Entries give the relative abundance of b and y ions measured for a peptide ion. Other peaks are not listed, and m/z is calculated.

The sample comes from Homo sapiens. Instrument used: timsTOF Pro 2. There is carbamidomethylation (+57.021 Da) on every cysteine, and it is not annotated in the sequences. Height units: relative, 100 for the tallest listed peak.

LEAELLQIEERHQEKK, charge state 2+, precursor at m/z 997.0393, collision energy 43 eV
-----
314.171 60 = b3;
825.469 51 = y6;
954.512 62 = y7;
1168.610 100 = b10;
1196.638 64 = y9
-----

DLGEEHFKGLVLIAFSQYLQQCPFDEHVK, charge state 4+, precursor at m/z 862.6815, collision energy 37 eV
-----
383.240 32 = y3;
415.182 41 = b4;
436.219 49 = y7(2+);
544.225 62 = b5;
563.780 66 = b10(2+);
580.264 33 = y9(2+);
613.314 49 = b11(2+);
627.310 38 = y5;
644.293 55 = y10(2+);
669.856 41 = b12(2+);
681.284 32 = b6;
700.835 54 = y11(2+);
726.398 37 = b13(2+);
761.917 24 = b14(2+);
774.378 49 = y6;
782.367 43 = y12(2+);
828.352 50 = b7;
835.451 45 = b15(2+);
846.396 27 = y13(2+);
871.431 61 = y7;
942.996 64 = b17(2+);
956.447 31 = b8;
963.446 45 = y15(2+);
998.965 51 = y16(2+);
1013.469 41 = b9;
1024.528 100 = b18(2+);
1031.462 19 = y8;
1055.507 43 = y17(2+);
1081.070 62 = b19(2+);
1112.049 37 = y18(2+);
1126.553 42 = b10;
1145.099 45 = b20(2+);
1159.520 21 = y9;
1209.129 35 = b21(2+);
1246.636 11 = y21(2+);
1287.579 25 = y10;
1289.144 49 = b22(2+);
1338.705 30 = b12;
1400.663 19 = y11;
1451.789 27 = b13
-----

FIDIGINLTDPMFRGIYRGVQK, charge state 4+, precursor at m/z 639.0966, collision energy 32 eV
-----
261.160 27 = b2;
376.187 43 = b3;
489.271 22 = b4;
546.292 27 = b5;
659.376 22 = b6;
677.874 30 = y11(2+);
726.401 100 = y12(2+);
773.419 24 = b7;
783.914 34 = y13(2+);
834.438 47 = y14(2+);
886.503 15 = b8;
890.980 35 = y15(2+);
902.477 28 = b16(2+);
920.531 28 = y8;
948.001 99 = y16(2+);
1004.543 24 = y17(2+);
1033.054 31 = y18(2+);
1102.578 23 = b10;
1354.741 19 = y11
-----

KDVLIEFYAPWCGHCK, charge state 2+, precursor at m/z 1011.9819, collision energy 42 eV
-----
456.282 79 = b4;
569.366 40 = b5;
661.254 47 = y5;
698.408 63 = b6;
845.477 60 = b7;
847.334 72 = y6;
944.387 79 = y7;
1008.540 42 = b8;
1015.424 41 = y8;
1079.577 61 = b9;
1176.630 71 = b10;
1178.487 39 = y9;
1325.555 43 = y10;
1454.598 100 = y11;
1522.740 57 = b12;
1567.682 27 = y12
-----

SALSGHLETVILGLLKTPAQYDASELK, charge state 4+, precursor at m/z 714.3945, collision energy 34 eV
-----
260.197 7 = y2;
359.193 3 = b4;
389.239 8 = y3;
398.203 5 = b8(2+);
413.203 18 = y7(2+);
448.727 7 = b9(2+);
476.271 12 = y4;
477.232 6 = y8(2+);
498.261 12 = b10(2+);
547.309 17 = y5;
553.273 9 = b6;
554.803 10 = b11(2+);
561.277 14 = y10(2+);
611.346 16 = b12(2+);
611.801 14 = y11(2+);
639.856 9 = b13(2+);
662.336 30 = y6;
666.357 9 = b7;
675.849 10 = y12(2+);
696.398 4 = b14(2+);
732.391 14 = y13(2+);
752.940 10 = b15(2+);
788.933 29 = y14(2+);
795.400 5 = b8;
817.443 100 = y15(2+);
825.399 27 = y7;
867.512 10 = b17(2+);
873.985 43 = y16(2+);
896.447 22 = b9;
930.527 10 = y17(2+);
951.557 12 = b19(2+);
953.457 17 = y8;
980.062 8 = y18(2+);
995.516 44 = b10;
1015.586 8 = b20(2+);
1024.495 1 = y9;
1030.586 9 = y19(2+);
1108.600 32 = b11;
1121.547 18 = y10;
1154.631 7 = b22(2+);
1190.150 8 = b23(2+);
1222.595 12 = y11;
1278.705 8 = b13;
1350.690 5 = y12;
1391.789 3 = b14;
1504.873 2 = b15
-----

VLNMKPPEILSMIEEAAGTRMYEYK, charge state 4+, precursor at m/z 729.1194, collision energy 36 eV
-----
310.176 44 = y2;
390.725 50 = b7(2+);
458.243 3 = b4;
511.789 35 = b9(2+);
586.338 34 = b5;
595.287 38 = y10(2+);
724.330 100 = y12(2+);
733.323 28 = y5;
780.444 8 = b7;
780.872 38 = y13(2+);
846.392 35 = y14(2+);
889.424 17 = y6;
889.908 44 = y15(2+);
898.470 19 = b16(2+);
909.486 22 = b8;
946.450 25 = y16(2+);
990.471 13 = y7;
1022.570 23 = b9;
1047.493 15 = y8;
1116.040 26 = y19(2+);
1118.530 4 = y9;
1135.654 7 = b10;
1164.566 29 = y20(2+);
1302.647 30 = b23(2+);
1318.610 13 = y11;
1407.697 14 = y24(2+);
1447.652 18 = y12
-----

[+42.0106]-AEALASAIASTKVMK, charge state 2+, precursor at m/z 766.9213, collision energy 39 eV
-----
656.325 53 = b7;
693.396 51 = y6;
764.433 100 = y7;
769.409 63 = b8;
840.446 8 = b9;
877.518 67 = y8;
1386.730 6 = b14
-----

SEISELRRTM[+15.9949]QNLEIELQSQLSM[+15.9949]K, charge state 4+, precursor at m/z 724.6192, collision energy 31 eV
-----
381.180 41 = y3;
419.210 35 = y7(2+);
475.752 42 = y8(2+);
494.264 50 = y4;
540.274 32 = y9(2+);
622.323 52 = y5;
709.355 38 = y6;
717.879 35 = y12(2+);
787.901 50 = b13(2+);
837.413 42 = y7;
852.423 42 = b14(2+);
908.965 35 = b15(2+);
950.498 27 = y8;
973.486 100 = b16(2+);
1030.028 67 = b17(2+);
1094.057 23 = b18(2+);
1201.603 24 = b20(2+);
1258.145 18 = b21(2+)
-----

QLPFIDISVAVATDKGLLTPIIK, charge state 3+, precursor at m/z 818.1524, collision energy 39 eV
-----
242.150 56 = b2;
260.197 59 = y2;
470.334 38 = y4;
486.271 60 = b4;
571.381 66 = y5;
599.874 70 = y11(2+);
720.445 64 = y14(2+);
813.495 58 = y16(2+);
854.571 46 = y8;
870.037 75 = y17(2+);
927.551 87 = y18(2+);
982.666 58 = y9;
984.093 72 = y19(2+);
1057.627 62 = y20(2+);
1097.693 100 = y10;
1106.154 62 = y21(2+);
1198.741 38 = y11;
1269.778 7 = y12;
1368.846 30 = y13
-----

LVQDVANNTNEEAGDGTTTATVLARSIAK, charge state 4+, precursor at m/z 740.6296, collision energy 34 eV
-----
456.245 47 = b4;
574.367 58 = y5;
645.404 90 = y6;
695.407 72 = y14(2+);
740.394 84 = b7;
752.920 87 = y15(2+);
781.431 52 = y16(2+);
816.949 100 = y17(2+);
854.437 25 = b8;
857.557 62 = y8;
881.471 56 = y18(2+);
945.992 67 = y19(2+);
955.484 40 = b9;
958.604 43 = y9;
1003.013 64 = y20(2+)
-----

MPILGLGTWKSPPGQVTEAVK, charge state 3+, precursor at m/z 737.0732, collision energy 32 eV
-----
229.101 18 = b2;
342.185 38 = b3;
387.721 31 = y7(2+);
455.269 29 = b4;
464.759 5 = y9(2+);
512.290 22 = b5;
513.285 100 = y10(2+);
547.309 32 = y5;
556.801 49 = y11(2+);
592.828 57 = b11(2+);
620.848 32 = y12(2+);
625.374 38 = b6;
641.355 31 = b12(2+);
646.377 13 = y6;
682.396 26 = b7;
689.881 26 = b13(2+);
713.888 39 = y13(2+);
764.412 14 = y14(2+);
774.436 20 = y7;
782.421 23 = b15(2+);
783.443 10 = b8;
792.923 34 = y15(2+);
831.457 24 = y8;
831.955 20 = b16(2+);
849.465 19 = y16(2+);
877.975 82 = y17(2+);
928.510 29 = y9;
934.517 79 = y18(2+);
947.001 20 = b18(2+);
969.523 21 = b9;
982.519 33 = b19(2+);
991.060 21 = y19(2+);
1025.563 41 = y10;
1032.053 18 = b20(2+);
1039.586 32 = y20(2+);
1097.618 14 = b10;
1112.595 27 = y11;
1184.650 30 = b11;
1527.817 10 = y14
-----

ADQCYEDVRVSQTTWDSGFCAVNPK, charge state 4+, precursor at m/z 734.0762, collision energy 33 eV
-----
187.071 53 = b2;
315.130 48 = b3;
344.676 56 = y6(2+);
358.208 63 = y3;
418.210 78 = y7(2+);
457.277 29 = y4;
475.161 100 = b4;
528.314 41 = y5;
547.750 72 = y10(2+);
638.224 57 = b5;
640.790 52 = y11(2+);
688.345 85 = y6;
691.314 36 = y12(2+);
726.315 50 = b12(2+);
767.266 41 = b6;
776.838 60 = b13(2+);
827.362 63 = b14(2+);
835.413 45 = y7;
882.293 13 = b7;
892.435 99 = y8;
977.915 43 = b16(2+);
979.467 66 = y9;
981.362 53 = b8;
1049.942 37 = b18(2+);
1094.494 75 = y10;
1123.476 60 = b19(2+);
1137.463 48 = b9;
1236.531 45 = b10;
1280.573 28 = y11;
1345.566 32 = b23(2+);
1451.622 25 = b12
-----

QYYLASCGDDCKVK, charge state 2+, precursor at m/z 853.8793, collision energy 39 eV
-----
455.193 89 = b3;
568.277 100 = b4;
639.314 75 = b5;
649.334 50 = y5;
821.382 57 = y7;
981.413 30 = y8;
1068.445 77 = y9;
1139.482 48 = y10;
1252.566 48 = y11;
1560.646 52 = b13;
1578.693 18 = y13
-----